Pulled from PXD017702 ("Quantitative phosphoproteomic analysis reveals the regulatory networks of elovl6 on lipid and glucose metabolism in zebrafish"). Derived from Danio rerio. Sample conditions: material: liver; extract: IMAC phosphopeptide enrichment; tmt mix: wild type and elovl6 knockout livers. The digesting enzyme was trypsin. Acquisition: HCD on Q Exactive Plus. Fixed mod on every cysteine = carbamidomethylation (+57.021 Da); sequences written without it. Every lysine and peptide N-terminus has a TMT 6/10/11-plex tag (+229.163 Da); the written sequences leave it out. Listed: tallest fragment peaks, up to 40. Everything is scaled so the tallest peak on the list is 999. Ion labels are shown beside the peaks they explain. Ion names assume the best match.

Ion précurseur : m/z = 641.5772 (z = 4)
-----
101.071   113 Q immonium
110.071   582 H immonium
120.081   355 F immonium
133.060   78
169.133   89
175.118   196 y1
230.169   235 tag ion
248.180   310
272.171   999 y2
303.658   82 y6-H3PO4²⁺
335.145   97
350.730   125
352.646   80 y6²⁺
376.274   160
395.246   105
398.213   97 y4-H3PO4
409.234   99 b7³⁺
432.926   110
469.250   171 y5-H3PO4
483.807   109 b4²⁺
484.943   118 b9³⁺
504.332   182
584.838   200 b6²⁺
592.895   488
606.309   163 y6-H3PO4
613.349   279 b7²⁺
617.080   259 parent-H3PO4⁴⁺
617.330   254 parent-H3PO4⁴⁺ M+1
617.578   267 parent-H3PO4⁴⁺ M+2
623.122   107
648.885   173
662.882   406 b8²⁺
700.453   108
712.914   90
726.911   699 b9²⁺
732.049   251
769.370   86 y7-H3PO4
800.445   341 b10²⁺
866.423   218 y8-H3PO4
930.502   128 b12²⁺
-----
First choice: IKHESDGVQFPYHAGS(+79.97)PR, 99%
Modified residues: phosphorylation on S16
Elemental formula: C106[13C]8H174N29[15N]2O34P
Calculated mass: 2562.2786 Da
Precursor mass error: +0.4 ppm
Intensity explained: 73%
Cleavages seen: 9 of 17
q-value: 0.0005
Protein match: Nuclear factor I/Xb isoform X14 (nfixb, A0AC58IZG7)
Organism: Danio rerio
Observed mass: 2562.280 Da
Residues the ladder does not order: I1-E4, S5-D6, P11-Y12, H13-S16